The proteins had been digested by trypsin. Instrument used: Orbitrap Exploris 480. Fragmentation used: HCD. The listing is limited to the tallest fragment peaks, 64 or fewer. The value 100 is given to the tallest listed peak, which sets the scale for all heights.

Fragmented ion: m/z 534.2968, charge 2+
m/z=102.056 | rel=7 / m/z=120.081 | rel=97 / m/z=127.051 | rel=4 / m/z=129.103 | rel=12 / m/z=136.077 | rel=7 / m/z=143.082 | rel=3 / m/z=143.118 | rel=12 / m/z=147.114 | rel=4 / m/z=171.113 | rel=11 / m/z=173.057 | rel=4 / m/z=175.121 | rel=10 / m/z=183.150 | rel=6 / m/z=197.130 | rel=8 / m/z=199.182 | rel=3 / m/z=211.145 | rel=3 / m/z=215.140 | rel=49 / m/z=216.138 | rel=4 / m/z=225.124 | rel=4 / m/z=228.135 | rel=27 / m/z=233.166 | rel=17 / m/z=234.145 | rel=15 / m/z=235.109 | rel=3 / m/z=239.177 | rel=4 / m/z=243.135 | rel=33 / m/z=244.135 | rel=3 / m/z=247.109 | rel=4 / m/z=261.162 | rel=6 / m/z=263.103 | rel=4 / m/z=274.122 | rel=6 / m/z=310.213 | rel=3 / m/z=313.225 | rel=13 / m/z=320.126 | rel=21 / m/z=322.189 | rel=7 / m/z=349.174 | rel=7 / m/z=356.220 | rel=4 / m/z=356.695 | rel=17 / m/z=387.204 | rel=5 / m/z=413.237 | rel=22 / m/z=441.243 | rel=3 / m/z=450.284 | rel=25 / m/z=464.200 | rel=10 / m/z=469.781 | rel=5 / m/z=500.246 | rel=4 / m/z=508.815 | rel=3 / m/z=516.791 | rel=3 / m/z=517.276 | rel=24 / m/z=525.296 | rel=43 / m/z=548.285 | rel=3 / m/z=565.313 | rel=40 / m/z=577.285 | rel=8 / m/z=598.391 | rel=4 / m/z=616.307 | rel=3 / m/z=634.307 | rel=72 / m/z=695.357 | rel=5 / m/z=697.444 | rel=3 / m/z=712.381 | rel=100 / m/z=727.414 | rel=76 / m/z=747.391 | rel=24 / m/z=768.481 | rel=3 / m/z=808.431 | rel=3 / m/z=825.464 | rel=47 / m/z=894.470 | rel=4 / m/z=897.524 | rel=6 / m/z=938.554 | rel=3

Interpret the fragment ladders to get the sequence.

The precursor's neutral mass is 1066.579 Da, given m/z 534.2968 and charge 2+.

The y ions, taken from the C-terminus, build up from water plus a proton (19.018):
y1 175.121: +156.103 = R
y2 322.189: +147.068 = F
y3 450.284: +128.095 = K
y4 565.313: +115.029 = D
y5 712.381: +147.068 = F
y6 825.464: +113.083 = L/I
y7 938.554: +113.090 = L/I
Subtract the last y ion from the whole peptide (MH+): 129.03 = E

b ladder as read from the N-terminus, with a proton (1.007) as the base:
b2 243.135: +242.128 = maybe E + L/I, or K + N; order not shown
b3 356.220: +113.085 = L/I

The spectrum matches ELIFDKFR, whose calculated mass is 1066.581 Da. Caveat: nothing in these steps tells L from I.

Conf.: probable
Annotated peaks:
102.056,a1
120.081,F immonium
175.121,y1
215.140,a2
225.124,b2-H2O
233.166,IF-CO internal
235.109,FD-CO internal
243.135,b2
261.162,IF internal
263.103,FD internal
322.189,y2
356.220,b3
356.695,y5++
413.237,y6++
450.284,y3
469.781,y7++
525.296,p-H2O++
548.285,y4-NH3
565.313,y4
695.357,y5-NH3
712.381,y5
825.464,y6
938.554,y7
Likely also present: GDFLGLDDSK (2+, m/z 533.76): y1 147.114, b2 173.057, y2 234.145, b3 320.126, y3 349.174, y4 464.200, y5 577.285, y6 634.307, y7 747.391